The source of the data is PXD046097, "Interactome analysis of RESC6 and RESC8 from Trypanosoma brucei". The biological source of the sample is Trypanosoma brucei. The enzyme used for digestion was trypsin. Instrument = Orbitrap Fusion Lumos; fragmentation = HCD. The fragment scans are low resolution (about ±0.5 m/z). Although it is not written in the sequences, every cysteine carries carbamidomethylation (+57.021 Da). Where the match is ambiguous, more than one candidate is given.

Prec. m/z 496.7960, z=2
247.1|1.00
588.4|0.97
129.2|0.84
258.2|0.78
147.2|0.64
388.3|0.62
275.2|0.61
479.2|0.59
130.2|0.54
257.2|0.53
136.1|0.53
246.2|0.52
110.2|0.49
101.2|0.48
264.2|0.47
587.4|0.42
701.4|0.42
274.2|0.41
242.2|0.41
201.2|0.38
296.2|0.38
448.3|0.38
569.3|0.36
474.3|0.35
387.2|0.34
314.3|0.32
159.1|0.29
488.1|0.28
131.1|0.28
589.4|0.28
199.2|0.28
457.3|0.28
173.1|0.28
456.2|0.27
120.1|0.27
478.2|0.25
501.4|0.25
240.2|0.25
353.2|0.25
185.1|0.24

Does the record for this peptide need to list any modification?
Modifications to report: none.

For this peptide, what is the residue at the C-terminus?
Lysine, symbol K.

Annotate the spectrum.
147.2: y1
275.2: y2
388.3: y3
501.4: y4
588.4: y5
701.4: y6
129.2: y1-H2O
257.2: y2-H2O
274.2: b2-H2O
387.2: b3-H2O
474.3: b4-H2O
587.4: b5-H2O
101.2: a1
264.2: a2
488.1: p-H2O²⁺
136.1: imm(Y)
589.4: y5 M+1

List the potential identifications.
QYLSLLQK (prob. 99%)